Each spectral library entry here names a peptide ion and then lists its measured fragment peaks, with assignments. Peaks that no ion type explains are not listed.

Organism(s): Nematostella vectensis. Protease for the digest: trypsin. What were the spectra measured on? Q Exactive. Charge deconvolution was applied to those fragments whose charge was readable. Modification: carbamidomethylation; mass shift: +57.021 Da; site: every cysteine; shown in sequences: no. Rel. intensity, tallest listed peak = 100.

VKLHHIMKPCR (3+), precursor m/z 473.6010
1418.787;77 p, 1319.719;100 y10, 1191.625;97 y9, 941.482;87 y7, 691.334;28 y5, 539.772;23 y8^2, 432.202;56 y3, 110.072;17 imm(H)
Reliability: 99%

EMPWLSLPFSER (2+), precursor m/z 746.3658
1231.645;55 y10, 1213.636;2 y10-H2O, 1134.595;23 y9, 1083.526;10 b9-H2O, 948.514;73 y8, 835.429;100 y7, 748.397;23 y6, 726.325;1 b6-H2O, 635.315;72 y5, 618.287;4 y5-NH3,
597.342;2 internal PWLSL, 538.262;1 y4, 484.255;8 internal PWLS, 466.246;11 y8-NH3^2, 397.223;21 internal PWL, 391.194;2 y3, 374.167;1 y3-NH3, 340.132;5 b3-H2O, 332.161;1 internal PFS, 284.139;89 internal PW,
261.089;7 b2, 256.144;48 internal PW-CO, 233.095;14 a2, 201.123;12 internal LS, 175.119;10 y1, 173.128;4 internal LS-CO, 159.092;16 imm(W), 120.081;57 imm(F), 104.053;9 imm(M)
Reliability: 99%